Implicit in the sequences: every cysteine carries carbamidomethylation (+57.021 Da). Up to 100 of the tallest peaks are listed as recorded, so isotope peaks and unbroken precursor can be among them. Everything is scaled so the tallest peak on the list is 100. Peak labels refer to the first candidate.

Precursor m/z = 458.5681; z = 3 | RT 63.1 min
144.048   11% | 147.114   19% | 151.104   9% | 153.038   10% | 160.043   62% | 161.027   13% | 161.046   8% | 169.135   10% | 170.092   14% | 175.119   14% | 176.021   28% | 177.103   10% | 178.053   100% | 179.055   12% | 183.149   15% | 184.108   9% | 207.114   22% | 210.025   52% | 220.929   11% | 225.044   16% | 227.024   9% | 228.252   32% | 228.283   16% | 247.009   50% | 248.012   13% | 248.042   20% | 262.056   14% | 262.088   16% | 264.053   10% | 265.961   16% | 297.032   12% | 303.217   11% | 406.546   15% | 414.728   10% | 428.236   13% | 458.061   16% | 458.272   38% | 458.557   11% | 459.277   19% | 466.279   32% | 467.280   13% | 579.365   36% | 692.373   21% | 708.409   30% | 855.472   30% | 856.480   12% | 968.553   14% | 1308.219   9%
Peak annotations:
147.114  y1 +K
303.217  y2 +R
466.279  y3 +Y
579.365  y4 +I
708.409  y5 +E
855.472  y6 +F
428.236  y6 2+
968.553  y7 +L
467.280  y3 13C
856.480  y6 13C
Possible identities:
  GSNM[Oxidation]LFEIYRK (0.99)
Molecular formula: C61H96N16O18S
Mass error: +1.1 ppm
Explained intensity: 21%
Bonds covered: 7 of 10
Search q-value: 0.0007
Neutral mass: 1372.682 Da
Order taken from the database: G1-M4

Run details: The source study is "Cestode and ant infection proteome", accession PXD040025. Species: Temnothorax nylanderi. Protein digestion was performed with trypsin. Instrument: Q Exactive HF (fragmentation by HCD).